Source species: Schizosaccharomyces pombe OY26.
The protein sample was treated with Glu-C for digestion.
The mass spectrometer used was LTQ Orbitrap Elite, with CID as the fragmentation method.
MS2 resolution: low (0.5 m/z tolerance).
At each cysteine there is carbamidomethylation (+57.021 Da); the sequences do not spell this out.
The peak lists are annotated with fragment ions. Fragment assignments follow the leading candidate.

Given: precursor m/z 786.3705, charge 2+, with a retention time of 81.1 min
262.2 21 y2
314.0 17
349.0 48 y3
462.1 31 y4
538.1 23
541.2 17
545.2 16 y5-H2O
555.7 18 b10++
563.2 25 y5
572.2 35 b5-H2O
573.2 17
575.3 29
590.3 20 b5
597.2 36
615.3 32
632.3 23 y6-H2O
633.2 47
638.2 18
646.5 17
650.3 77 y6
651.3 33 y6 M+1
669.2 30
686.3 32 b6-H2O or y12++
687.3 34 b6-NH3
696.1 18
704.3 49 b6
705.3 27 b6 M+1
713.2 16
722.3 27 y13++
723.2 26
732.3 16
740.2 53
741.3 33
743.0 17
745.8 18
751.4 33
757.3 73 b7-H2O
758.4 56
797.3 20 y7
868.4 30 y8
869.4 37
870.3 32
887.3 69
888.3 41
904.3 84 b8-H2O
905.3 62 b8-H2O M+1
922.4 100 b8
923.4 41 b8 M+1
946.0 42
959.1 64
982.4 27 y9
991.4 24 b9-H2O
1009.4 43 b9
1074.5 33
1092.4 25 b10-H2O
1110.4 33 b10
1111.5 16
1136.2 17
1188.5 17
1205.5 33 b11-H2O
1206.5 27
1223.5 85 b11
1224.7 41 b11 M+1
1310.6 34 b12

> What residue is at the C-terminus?
Glutamate, written E.

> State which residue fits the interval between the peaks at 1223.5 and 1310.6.
The gap is 87.1, which matches serine (S), residue mass 87.0.

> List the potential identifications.
- EAKNFNAFSTLSNE (confidence 0.99)

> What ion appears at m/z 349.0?
What appears at m/z 349.0 is y3, namely the last 3 residues (SNE), charge 1+.

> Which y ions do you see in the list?
y2, y3, y4, y5, y6, y7, y8, y9 and y13.

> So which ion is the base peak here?
That's b8 at m/z 922.4, in other words the first 8 residues (EAKNFNAF), charge 1+.